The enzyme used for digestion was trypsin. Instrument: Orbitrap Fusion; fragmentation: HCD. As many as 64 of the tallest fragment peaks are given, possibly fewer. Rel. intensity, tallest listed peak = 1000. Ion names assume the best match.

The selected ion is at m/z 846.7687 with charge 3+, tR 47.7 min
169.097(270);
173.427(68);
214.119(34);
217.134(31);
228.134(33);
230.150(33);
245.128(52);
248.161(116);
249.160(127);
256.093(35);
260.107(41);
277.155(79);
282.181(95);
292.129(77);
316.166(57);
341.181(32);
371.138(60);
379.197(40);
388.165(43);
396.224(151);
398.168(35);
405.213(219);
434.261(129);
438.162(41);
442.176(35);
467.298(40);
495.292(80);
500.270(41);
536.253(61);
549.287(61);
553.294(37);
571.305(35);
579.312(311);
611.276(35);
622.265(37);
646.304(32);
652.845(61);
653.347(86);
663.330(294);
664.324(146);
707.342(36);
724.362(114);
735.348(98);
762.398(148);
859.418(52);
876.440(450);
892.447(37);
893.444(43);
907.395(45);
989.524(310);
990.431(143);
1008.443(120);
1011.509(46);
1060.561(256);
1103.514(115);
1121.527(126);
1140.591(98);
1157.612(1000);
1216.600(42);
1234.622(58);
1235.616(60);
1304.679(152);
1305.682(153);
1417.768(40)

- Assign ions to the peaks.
  169.097 is int PA | 214.119 is int NV | 217.134 is int FP-CO | 228.134 is int IN | 230.150 is y2-H2O+ | 245.128 is int FP | 248.161 is y2+ | 249.160 is a2+ | 260.107 is int QM | 277.155 is b2+ | 282.181 is int PAI | 292.129 is int YQ | 316.166 is int FPA | 388.165 is int QMQ | 396.224 is int PAIN | 405.213 is b3+ | 434.261 is y4+ | 495.292 is int PAINV | 536.253 is b4+ | 549.287 is y5+ | 579.312 is y11++ | 646.304 is b5-H2O+ | 652.845 is y12++ | 653.347 is y12++ iso1 | 663.330 is y6+ | 762.398 is y7+ | 859.418 is y8-NH3+ | 876.440 is y8+ | 989.524 is y9+ | 990.431 is b9-H2O+ | 1008.443 is b9+ | 1060.561 is y10+ | 1103.514 is b10-H2O+ | 1121.527 is b10+ | 1140.591 is y11-NH3+ | 1157.612 is y11+ | 1216.600 is b11-H2O+ | 1234.622 is b11+ | 1235.616 is b11+ iso1 | 1304.679 is y12+ | 1305.682 is y12+ iso1 | 1417.768 is y13+

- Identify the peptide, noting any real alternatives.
  LYQMQESGALLFPAINVNDSVTK (confidence 99%)

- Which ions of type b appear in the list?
  b2, b3, b4, b9, b10 and b11.

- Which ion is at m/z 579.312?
  m/z: 579.312 | Ion: y11++ | Description: the last 11 residues (PAINVNDSVTK), charge 2+